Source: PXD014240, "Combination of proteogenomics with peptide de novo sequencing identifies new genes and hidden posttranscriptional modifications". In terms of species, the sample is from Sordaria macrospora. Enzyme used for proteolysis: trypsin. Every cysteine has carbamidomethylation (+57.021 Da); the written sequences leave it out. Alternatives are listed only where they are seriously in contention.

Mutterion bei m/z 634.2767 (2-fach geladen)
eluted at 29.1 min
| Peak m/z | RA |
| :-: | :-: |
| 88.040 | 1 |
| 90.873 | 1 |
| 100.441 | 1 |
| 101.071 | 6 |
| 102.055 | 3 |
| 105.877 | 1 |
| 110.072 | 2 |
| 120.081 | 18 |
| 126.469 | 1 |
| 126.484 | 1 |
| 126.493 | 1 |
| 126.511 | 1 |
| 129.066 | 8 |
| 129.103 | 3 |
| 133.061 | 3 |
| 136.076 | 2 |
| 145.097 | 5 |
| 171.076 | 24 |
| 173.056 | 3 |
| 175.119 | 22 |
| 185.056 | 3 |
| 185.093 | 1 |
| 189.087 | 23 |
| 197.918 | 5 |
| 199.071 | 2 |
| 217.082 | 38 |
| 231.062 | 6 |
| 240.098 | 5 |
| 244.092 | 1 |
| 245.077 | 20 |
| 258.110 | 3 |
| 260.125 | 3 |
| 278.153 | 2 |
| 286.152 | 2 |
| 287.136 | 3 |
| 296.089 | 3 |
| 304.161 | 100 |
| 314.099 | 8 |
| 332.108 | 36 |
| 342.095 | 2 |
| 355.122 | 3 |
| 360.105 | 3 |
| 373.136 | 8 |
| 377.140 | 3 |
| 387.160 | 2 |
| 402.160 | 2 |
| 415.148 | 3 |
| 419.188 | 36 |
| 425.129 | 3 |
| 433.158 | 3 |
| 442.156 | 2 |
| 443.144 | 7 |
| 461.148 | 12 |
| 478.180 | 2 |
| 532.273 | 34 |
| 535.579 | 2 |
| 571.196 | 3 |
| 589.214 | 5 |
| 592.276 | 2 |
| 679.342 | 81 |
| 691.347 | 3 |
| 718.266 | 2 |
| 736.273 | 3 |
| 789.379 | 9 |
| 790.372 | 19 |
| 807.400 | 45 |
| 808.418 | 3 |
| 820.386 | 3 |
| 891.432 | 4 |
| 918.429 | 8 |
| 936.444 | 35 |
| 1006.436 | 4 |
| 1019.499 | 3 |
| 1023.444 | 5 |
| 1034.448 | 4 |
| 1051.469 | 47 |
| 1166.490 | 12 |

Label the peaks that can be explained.
175.119,y1 +R
304.161,y2 +E
419.188,y3 +D
532.273,y4 +I
679.342,y5 +F
807.400,y6 +Q
936.444,y7 +E
1051.469,y8 +D
1166.490,y9 +D
217.082,b2 +TD
332.108,b3 +D
461.148,b4 +E
589.214,b5 +Q
736.273,b6 +F
286.152,y2-H2O
287.136,y2-NH3
402.160,y3-NH3
790.372,y6-NH3
918.429,y7-H2O
1034.448,y8-NH3
199.071,b2-H2O
314.099,b3-H2O
443.144,b4-H2O
571.196,b5-H2O
718.266,b6-H2O
189.087,a2
433.158,a4
231.062,int(DD)
240.098,int(EQ-H2O)
245.077,int(DE)
258.110,int(EQ)
342.095,int(DDE-H2O)
355.122,int(DEQ-H2O)
360.105,int(DDE)
373.136,int(DEQ)
88.040,immonium D
101.071,immonium Q
102.055,immonium E
120.081,immonium F

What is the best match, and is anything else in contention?
  TDDEQFIDER, secure

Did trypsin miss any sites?
There are none.

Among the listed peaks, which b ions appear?
b2, b3, b4, b5 and b6.